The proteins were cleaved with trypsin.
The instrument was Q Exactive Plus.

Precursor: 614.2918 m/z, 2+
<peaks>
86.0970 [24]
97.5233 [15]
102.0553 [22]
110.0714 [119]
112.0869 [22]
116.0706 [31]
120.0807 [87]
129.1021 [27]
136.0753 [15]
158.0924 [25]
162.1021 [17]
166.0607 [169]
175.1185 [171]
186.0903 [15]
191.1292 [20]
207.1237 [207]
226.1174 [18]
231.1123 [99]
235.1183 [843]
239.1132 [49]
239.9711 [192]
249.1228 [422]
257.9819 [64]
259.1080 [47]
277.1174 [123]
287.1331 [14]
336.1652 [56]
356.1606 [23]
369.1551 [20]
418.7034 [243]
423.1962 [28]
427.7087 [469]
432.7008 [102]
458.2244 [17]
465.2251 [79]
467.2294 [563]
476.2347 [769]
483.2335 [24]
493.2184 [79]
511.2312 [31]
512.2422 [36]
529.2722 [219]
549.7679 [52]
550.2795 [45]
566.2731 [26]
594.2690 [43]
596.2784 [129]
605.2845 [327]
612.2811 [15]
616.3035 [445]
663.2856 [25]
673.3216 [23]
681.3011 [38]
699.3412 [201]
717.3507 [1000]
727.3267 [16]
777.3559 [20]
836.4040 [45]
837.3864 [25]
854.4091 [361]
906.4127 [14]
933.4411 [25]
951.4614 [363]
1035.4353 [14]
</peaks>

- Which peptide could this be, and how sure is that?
  EFPHTSPQER (confidence 0.99)

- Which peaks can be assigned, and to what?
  [(717.3507, "y6"), (235.1183, "int PH"), (476.2347, "y8++"), (467.2294, "y8-H2O++"), (427.7087, "y7++"), (616.3035, "y5"), (249.1228, "a2"), (951.4614, "y8"), (854.4091, "y7"), (605.2845, "precursor-H2O++"), (418.7034, "y7-H2O++"), (529.2722, "y4"), (207.1237, "int PH-CO"), (699.3412, "y6-H2O"), (175.1185, "y1"), (277.1174, "b2"), (110.0714, "imm. H"), (120.0807, "imm. F"), (493.2184, "b4-H2O"), (336.1652, "int PHT"), (549.7679, "y9++"), (239.1132, "int HT"), (259.1080, "b2-H2O"), (836.4040, "y7-H2O"), (594.2690, "b5-H2O"), (681.3011, "b6-H2O"), (512.2422, "y4-NH3"), (511.2312, "b4"), (423.1962, "int PHTS"), (158.0924, "y1-NH3"), (837.3864, "y7-NH3"), (483.2335, "a4"), (356.1606, "b3-H2O"), (112.0869, "imm. R-NH3"), (102.0553, "a1"), (226.1174, "int PQ"), (612.2811, "b5"), (287.1331, "y2-NH3"), (906.4127, "b8-H2O")]

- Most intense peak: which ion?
  The peak at m/z 717.3507 belongs to y6, i.e. the last 6 residues (TSPQER), charge 1+.

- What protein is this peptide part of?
  Clustered mitochondria protein (FMT, F4J5S1), residues 421 to 430 (other genes whose proteins hold it: 5).

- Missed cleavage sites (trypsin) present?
  It has none.

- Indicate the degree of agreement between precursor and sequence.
  +0.9 ppm, based on a calculated m/z of 614.2913.